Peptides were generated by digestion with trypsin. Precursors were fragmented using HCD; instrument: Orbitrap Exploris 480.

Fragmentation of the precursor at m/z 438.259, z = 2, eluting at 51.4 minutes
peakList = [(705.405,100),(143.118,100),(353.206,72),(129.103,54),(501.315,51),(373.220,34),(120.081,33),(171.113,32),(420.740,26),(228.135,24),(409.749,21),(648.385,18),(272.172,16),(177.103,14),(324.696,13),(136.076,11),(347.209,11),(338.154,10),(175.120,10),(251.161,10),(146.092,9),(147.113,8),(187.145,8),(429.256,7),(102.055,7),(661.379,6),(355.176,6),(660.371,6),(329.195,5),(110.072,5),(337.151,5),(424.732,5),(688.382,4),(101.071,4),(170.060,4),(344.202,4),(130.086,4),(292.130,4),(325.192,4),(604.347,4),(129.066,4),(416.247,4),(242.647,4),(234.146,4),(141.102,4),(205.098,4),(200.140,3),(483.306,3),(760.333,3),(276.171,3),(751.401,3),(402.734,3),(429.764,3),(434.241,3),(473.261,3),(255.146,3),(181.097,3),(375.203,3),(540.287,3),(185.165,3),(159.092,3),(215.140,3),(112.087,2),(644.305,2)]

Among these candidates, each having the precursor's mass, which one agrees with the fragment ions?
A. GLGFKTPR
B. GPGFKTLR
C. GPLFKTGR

A - GLGFKTPR. The matched b and y ions number 14 for A, 2 for B and 3 for C.

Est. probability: 0.99
Fragment ions: immonium R-NH3 (112.09); immonium F (120.08); a2+ (143.12); b2+ (171.11); y1+ (175.12); internal GF-CO (177.10); a3+ (200.14); internal GF (205.10); b3+ (228.14); y4-NH3++ (242.65); y4++ (251.16); y2-NH3+ (255.15); y2+ (272.17); internal FK (276.17); y5++ (324.70); y6-H2O++ (344.20); a4+ (347.21); y6++ (353.21); y3+ (373.22); b4+ (375.20); y7++ (409.75); parent-H2O++ (429.26); internal GFKT (434.24); y4-H2O+ (483.31); y4+ (501.32); b6+ (604.35); y5+ (648.39); y6-NH3+ (688.38); y6+ (705.41)